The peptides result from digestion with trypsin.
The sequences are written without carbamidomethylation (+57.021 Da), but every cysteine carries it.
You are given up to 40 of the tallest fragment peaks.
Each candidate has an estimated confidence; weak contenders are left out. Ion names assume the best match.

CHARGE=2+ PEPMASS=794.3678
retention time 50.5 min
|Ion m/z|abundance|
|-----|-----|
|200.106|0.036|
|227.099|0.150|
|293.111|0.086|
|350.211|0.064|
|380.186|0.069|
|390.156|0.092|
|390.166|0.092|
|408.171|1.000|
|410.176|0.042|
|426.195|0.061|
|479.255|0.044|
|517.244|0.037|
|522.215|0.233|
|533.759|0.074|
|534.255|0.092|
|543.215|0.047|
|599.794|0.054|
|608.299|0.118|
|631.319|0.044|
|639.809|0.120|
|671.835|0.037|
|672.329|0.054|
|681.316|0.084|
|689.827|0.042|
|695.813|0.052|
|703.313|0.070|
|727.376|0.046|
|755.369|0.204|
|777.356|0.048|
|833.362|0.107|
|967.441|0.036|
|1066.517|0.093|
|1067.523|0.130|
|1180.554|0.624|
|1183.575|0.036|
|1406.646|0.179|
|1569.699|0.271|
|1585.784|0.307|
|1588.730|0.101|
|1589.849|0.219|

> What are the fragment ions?
227.099  internal-PE
293.111  y_2-H2O
380.186  internal-LHE
390.166  y_3-H2O
408.171  y_3
426.195  internal-PDVN
479.255  b_4
522.215  y_4
533.759  b_9(2+)
543.215  internal-HEEF
608.299  b_5
727.376  a_6
755.369  b_6
833.362  y_7
967.441  b_8
1066.517  b_9
1180.554  b_10
1406.646  b_12

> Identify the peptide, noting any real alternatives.
#1 VLHEEFPDVNPEY	high

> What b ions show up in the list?
b4, b5, b6, b8, b9, b10 and b12.

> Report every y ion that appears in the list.
y3, y4 and y7.

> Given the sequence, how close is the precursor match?
The calculated value is m/z 794.3699, and the resulting error is -2.7 ppm.

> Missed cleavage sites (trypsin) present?
Zero missed sites.